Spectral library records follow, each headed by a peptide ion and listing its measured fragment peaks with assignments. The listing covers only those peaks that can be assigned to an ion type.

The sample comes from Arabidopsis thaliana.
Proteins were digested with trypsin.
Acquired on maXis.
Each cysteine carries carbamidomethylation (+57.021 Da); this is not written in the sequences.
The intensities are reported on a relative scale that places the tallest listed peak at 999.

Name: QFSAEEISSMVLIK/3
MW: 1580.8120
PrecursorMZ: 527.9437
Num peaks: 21
248.137 97 a2
259.109 92 b2-17
260.193 135 y2
306.112 88 SSM internal
318.147 155 SMV internal
330.129 155 AEE internal
345.160 90 b3-18
346.140 146 b3-17
372.174 119 EEI internal
373.281 235 y3
405.181 158 SSMV internal
416.196 164 b4-18
417.170 137 b4-17
545.238 213 b5-18
563.247 185 b5
603.389 96 y5
674.280 383 b6-18
675.260 88 b6-17
690.423 254 y6
692.286 159 b6
777.452 999 y7
ID confidence: almost certain, 99%

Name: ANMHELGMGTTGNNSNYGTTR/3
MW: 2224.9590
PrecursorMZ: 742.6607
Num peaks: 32
273.120 100 TGN internal
276.165 167 y2
434.235 691 y4
512.720 195 b10-18(2+)
533.734 138 y10-17(2+)
563.243 255 b11-18(2+)
583.227 246 b5
584.254 168 y11-17(2+)
592.767 187 y11(2+)
597.300 750 y5
662.792 131 y13-18(2+)
696.308 301 b6
706.292 128 b14-17(2+)
711.339 703 y6
714.809 182 b14(2+)
736.986 222 precursor-17(3+)
749.804 133 b15-17(2+)
753.333 188 b7
798.374 999 y7
884.381 295 b8
895.393 111 y8-17
896.870 94 b17(2+)
912.415 478 y8
941.396 333 b9
1009.431 251 y9-17
1024.432 168 b10-18
1026.467 127 y9
1042.448 145 b10
1066.460 264 y10-17
1083.482 509 y10
1166.512 105 y11-18
1184.528 143 y11
ID confidence: almost certain, 99%